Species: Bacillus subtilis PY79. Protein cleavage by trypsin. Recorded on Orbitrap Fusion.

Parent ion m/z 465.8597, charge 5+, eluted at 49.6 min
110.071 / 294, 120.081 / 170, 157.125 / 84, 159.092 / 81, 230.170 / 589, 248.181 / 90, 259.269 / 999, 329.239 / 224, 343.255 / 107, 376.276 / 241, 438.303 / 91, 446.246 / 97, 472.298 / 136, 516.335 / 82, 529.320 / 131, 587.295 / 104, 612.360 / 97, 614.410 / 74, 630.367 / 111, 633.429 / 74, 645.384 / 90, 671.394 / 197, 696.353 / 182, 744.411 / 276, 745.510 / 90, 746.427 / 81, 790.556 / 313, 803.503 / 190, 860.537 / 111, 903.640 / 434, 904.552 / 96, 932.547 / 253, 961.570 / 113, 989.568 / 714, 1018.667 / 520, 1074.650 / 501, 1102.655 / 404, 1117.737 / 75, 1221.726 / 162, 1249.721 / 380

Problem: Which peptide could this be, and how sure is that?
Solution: (tmt)-TDK(tmt)EGIFHTEWM(ox)K(tmt) (confidence 0.90)

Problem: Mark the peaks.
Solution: 110.07 (immonium H); 120.08 (immonium F); 159.09 (immonium W); 230.17 (intact tag); 376.28 (y1); 446.25 (b2); 744.41 (b9^2); 803.50 (b3); 904.55 (a4); 932.55 (b4); 961.57 (a5); 989.57 (b5); 1074.65 (a6); 1102.66 (b6); 1221.73 (a7); 1249.72 (b7)
Apparently also in the isolation window: (tmt)-LEGTNVDLGK(tmt)K(tmt) [z=4] - 472.30 (b2); 529.32 (b3); 630.37 (b4); 790.56 (y3); 903.64 (y4); 1018.67 (y5); 1117.74 (y6)